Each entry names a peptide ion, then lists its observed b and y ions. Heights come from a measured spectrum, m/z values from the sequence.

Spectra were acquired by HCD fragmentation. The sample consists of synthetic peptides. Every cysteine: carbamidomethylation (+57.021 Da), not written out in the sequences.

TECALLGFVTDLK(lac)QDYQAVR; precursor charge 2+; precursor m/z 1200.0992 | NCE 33
175.119, 34.1 = y(1)+
231.098, 12.9 = b(2)+
274.187, 6.4 = y(2)+
345.224, 7.6 = y(3)+
473.283, 12.4 = y(4)+
636.346, 42.3 = y(5)+
751.373, 13.8 = y(6)+
879.432, 19.9 = y(7)+
1079.548, 24.3 = y(8)+
1085.054, 5.0 = y(18)++
1192.632, 35.0 = y(9)+
1307.659, 22.8 = y(10)+
1408.707, 75.6 = y(11)+
1507.775, 50.0 = y(12)+
1654.844, 25.9 = y(13)+
1711.865, 100.0 = y(14)+
1824.949, 34.1 = y(15)+

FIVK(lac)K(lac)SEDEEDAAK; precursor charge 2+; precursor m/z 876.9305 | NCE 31
147.113, 23.5 = y(1)+
218.150, 20.4 = y(2)+
261.160, 97.3 = b(2)+
289.187, 25.6 = y(3)+
360.228, 12.4 = b(3)+
404.214, 17.1 = y(4)+
497.204, 1.1 = y(9)++
533.257, 19.6 = y(5)+
546.285, 34.5 = b(8)++
560.344, 25.9 = b(4)+
662.299, 14.1 = y(6)+
697.320, 17.7 = y(11)++
746.854, 4.6 = y(12)++
760.460, 3.5 = b(5)+
768.359, 3.0 = b(12)++
777.326, 28.3 = y(7)+
803.396, 3.4 = y(13)++
906.369, 12.8 = y(8)+
976.535, 2.3 = b(7)+
993.401, 100.0 = y(9)+
1193.517, 75.2 = y(10)+
1349.647, 2.6 = b(10)+
1393.633, 46.3 = y(11)+
1464.674, 0.8 = b(11)+
1492.701, 20.7 = y(12)+
1535.711, 1.7 = b(12)+

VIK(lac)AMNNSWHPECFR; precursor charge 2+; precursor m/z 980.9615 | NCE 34
175.119, 100.0 = y(1)+
213.160, 27.4 = b(2)+
322.187, 29.7 = y(2)+
413.276, 91.9 = b(3)+
484.313, 24.3 = b(4)+
874.885, 58.4 = y(13)++
1253.609, 23.8 = b(10)+

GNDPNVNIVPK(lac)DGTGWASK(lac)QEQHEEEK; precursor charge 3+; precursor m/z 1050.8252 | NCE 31
147.113, 3.9 = y(1)+
172.072, 5.3 = b(2)+
276.155, 4.7 = y(2)+
287.099, 7.3 = b(3)+
384.151, 2.5 = b(4)+
405.198, 3.2 = y(3)+
498.194, 1.3 = b(5)+
534.241, 7.8 = y(4)+
597.263, 20.1 = b(6)+
628.791, 1.6 = y(9)++
671.299, 5.5 = y(5)+
672.307, 5.6 = y(10)++
711.306, 4.1 = b(7)+
799.358, 5.3 = y(6)+
800.866, 1.6 = y(12)++
824.390, 10.2 = b(8)+
829.376, 6.0 = y(13)++
908.411, 11.5 = y(15)++
923.458, 9.0 = b(9)+
928.401, 3.3 = y(7)+
965.924, 3.8 = y(16)++
1020.511, 1.5 = b(10)+
1056.459, 8.4 = y(8)+
1065.982, 0.4 = y(17)++
1114.509, 100.0 = y(18)++
1164.043, 39.1 = y(19)++
1220.585, 4.8 = y(20)++
1256.575, 5.5 = y(9)+
1277.606, 14.6 = y(21)++
1327.141, 2.9 = y(22)++
1343.607, 5.9 = y(10)+
1414.645, 2.6 = y(11)+
1432.688, 2.5 = y(24)++
1600.724, 0.5 = y(12)+
1657.745, 2.3 = y(13)+
1815.814, 5.2 = y(15)+
1930.841, 1.2 = y(16)+